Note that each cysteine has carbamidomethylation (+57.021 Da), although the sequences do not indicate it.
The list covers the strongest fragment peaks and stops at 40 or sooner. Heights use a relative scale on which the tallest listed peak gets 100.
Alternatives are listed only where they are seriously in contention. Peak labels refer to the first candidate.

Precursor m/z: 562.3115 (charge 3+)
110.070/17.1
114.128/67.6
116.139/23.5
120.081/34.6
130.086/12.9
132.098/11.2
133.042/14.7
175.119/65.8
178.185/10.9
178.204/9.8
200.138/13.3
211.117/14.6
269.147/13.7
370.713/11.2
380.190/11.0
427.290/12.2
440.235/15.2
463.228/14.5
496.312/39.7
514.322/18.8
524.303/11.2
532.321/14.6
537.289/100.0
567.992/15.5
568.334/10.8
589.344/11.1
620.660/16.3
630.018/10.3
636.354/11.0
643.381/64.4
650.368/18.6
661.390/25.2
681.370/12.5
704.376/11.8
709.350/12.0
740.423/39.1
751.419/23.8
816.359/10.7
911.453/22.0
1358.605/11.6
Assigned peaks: 175.119 is y1 +R; 440.235 is y4 +AGH; 537.289 is y5 +P; 269.147 is y5(2+); 650.368 is y6 +L; 751.419 is y7 +T; 911.453 is y8 +C; 427.290 is b4; 514.322 is b5 +S; 661.390 is b6 +F; 496.312 is b5-18; 643.381 is b6-18; 114.128 is a1; 110.070 is imm. H; 120.081 is imm. F; 133.042 is imm. C(cam)
Assignment: (+28.03)-ILATSFICTLPAGHR, 0.90
Modifications: dimethylation on the N-terminus | Molecular formula: C76H125N21O20S | Monoisotopic mass: 1683.9130 Da | Cleavages seen: 9 of 14 | Protein match: Methionine--tRNA ligase, cytoplasmic (Mars1, Q68FL6) | Location: 782-796 | Precursor neutral mass: 1683.913 Da | Order not shown by the fragments: I1-T4, A12-H14

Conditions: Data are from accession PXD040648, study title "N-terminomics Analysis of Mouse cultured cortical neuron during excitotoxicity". Sampled organism(s): Mus musculus. The sample: strain: C57BL/6; material: primary cortical neurons (embryonic, 7 days in vitro); medium: neurobasal medium with B27; extract: N-terminal peptide enrichment (TAILS); fraction: fraction 2. Proteins were cut into peptides with trypsin. Instrument and fragmentation method: LTQ Orbitrap, HCD.